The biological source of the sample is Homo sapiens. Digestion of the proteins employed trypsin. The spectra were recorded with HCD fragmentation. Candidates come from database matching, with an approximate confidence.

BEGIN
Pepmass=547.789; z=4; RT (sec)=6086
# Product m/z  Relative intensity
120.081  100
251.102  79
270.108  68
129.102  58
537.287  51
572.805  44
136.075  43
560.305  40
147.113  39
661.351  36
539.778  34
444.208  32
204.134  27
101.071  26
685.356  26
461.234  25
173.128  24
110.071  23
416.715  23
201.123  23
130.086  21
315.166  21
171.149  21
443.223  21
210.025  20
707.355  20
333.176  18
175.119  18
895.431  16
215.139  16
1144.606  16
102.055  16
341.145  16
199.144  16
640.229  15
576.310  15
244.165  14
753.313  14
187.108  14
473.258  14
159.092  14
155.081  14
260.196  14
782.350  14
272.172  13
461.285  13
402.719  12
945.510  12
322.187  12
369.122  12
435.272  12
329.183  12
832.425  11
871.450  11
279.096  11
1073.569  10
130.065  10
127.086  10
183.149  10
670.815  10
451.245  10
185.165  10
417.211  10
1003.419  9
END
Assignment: FFRPHFLQAPGDLTVQEGK picked at isotope +1
Confidence in the match: highly likely
Other contenders: none
Mods: none | Calculated monoisotopic mass: 2186.1273 Da | Backbone bonds with an ion: 13 of 18 | From protein: Palladin (PALLD, Q8WX93) | Location: 1132-1150 | Order not fixed by the main ion series: F1-R3, P4-H5, P10-D12
Matched peaks: 147.113 y1, 204.134 y2, 333.176 y3, 461.234 y4, 560.305 y5, 661.351 y6, 451.245 b3, 685.356 b5, 832.425 b6, 416.715 b6²⁺, 945.510 b7, 473.258 b7²⁺, 1073.569 b8, 537.287 b8²⁺, 1144.606 b9, 572.805 b9²⁺, 707.355 b12²⁺, 576.310 b15³⁺, 129.102 y1-H2O, 130.086 y1-NH3, 187.108 y2-NH3, 315.166 y3-H2O, 443.223 y4-H2O, 444.208 y4-NH3, 871.450 y8-H2O, 127.086 int. PG-CO, 155.081 int. PG, 173.128 int. TV-CO, 201.123 int. TV, 215.139 int. LT, 270.108 int. PGD, 329.183 int. TVQ, 341.145 int. APGD, 101.071 imm. Q, 102.055 imm. E, 110.071 imm. H, 120.081 imm. F